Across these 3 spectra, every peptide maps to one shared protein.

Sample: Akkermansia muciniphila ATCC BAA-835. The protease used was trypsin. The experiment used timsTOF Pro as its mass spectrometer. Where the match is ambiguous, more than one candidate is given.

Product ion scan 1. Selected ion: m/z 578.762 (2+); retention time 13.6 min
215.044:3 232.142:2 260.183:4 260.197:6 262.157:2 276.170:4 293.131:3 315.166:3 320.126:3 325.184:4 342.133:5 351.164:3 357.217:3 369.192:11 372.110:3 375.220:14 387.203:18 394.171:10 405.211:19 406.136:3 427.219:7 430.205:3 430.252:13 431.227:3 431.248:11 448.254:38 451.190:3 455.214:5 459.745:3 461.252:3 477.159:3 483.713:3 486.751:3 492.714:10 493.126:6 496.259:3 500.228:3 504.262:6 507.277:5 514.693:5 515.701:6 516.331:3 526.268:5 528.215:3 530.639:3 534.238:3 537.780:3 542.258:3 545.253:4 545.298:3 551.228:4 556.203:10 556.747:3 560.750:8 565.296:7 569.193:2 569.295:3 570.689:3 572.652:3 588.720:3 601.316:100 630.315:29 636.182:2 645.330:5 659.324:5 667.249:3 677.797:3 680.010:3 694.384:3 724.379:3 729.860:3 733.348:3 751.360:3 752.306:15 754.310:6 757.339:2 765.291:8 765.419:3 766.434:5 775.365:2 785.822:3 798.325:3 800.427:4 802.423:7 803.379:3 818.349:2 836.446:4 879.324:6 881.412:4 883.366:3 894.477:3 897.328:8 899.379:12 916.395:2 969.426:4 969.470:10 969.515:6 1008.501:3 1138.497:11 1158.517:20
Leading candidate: EKFC(triox)PEDLK (strong, 90%)
Peak labels:
y2+ 260.197
y3-H2O+ 357.217
y3+ 375.220
b3-H2O+ 387.203
b3+ 405.211
internal-PEDL 455.214
y4+ 504.262
b4+ 556.203
y5+ 601.316
y6+ 752.306
b7-H2O+ 879.324
b7+ 897.328
y7+ 899.379

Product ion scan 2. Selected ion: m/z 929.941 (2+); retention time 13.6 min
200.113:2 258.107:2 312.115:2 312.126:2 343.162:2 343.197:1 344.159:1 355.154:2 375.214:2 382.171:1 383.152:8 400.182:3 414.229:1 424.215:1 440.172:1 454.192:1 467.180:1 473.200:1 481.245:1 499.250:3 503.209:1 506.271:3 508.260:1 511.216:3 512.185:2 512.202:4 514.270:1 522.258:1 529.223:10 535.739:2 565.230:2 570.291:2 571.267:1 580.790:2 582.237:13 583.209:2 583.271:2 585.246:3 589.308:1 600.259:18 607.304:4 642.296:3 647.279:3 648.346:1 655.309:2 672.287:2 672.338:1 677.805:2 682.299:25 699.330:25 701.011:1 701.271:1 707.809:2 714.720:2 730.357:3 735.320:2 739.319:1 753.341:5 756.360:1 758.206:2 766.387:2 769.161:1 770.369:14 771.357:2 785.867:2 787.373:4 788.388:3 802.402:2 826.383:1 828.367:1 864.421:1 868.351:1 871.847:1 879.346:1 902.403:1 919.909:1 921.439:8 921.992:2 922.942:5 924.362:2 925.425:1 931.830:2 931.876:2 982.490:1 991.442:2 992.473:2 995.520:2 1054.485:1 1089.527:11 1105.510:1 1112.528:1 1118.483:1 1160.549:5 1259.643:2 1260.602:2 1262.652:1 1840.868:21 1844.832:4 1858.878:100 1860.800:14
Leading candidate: QEAAEAVAPQEQTMLDK (very strong, 99%)
Peak labels:
b2+ 258.107
b3-NH3+ 312.115
internal-AAEA 343.162
b4-H2O+ 382.171
b4-NH3+ 383.152
b4+ 400.182
y4+ 506.271
b5-H2O+ 511.216
b5-NH3+ 512.202
b5+ 529.223
y10++ 580.790
y5-H2O+ 589.308
b6+ 600.259
y5+ 607.304
b7-NH3+ 682.299
b7+ 699.330
y13++ 730.357
b8-NH3+ 753.341
b8+ 770.369
y7+ 864.421
precursor-NH3++ 921.439
y8+ 992.473
y9+ 1089.527
y10+ 1160.549
y11+ 1259.643
precursor+ 1858.878

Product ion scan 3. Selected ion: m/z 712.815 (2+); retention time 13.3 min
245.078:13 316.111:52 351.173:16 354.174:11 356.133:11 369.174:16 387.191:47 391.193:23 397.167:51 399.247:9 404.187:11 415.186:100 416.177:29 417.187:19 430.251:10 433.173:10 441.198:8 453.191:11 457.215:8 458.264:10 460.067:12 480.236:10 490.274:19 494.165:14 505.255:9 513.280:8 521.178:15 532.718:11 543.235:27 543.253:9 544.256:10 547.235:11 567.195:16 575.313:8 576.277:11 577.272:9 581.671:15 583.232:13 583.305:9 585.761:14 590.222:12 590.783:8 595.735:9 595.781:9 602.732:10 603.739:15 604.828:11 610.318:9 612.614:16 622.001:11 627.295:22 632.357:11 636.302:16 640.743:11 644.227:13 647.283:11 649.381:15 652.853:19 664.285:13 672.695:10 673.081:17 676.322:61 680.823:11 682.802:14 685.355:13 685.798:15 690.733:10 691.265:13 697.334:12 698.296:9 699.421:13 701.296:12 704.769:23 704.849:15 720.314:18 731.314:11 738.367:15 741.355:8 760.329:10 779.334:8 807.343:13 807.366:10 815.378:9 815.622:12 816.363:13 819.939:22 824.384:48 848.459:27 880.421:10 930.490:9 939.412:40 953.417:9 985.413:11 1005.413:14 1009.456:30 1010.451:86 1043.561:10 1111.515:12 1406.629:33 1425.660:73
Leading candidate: EDAVADFTANESR (very strong, 99%)
Peak labels:
b2+ 245.078
b3+ 316.111
y3+ 391.193
b4-H2O+ 397.167
y7-NH3++ 404.187
b4+ 415.186
internal-TANE 416.177
y5+ 576.277
b6-H2O+ 583.232
y11++ 590.783
y7-NH3+ 807.366
y7+ 824.384
y8+ 939.412
y9+ 1010.451

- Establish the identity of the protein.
  MotA/TolQ/ExbB proton channel (Amuc_0548, B2UP16).

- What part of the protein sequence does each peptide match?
  QEAAEAVAPQEQTMLDK (29-45), EKFCPEDLK (78-86), EDAVADFTANESR (137-149).

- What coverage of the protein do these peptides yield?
  Of 263 residues, they cover 39 (15%).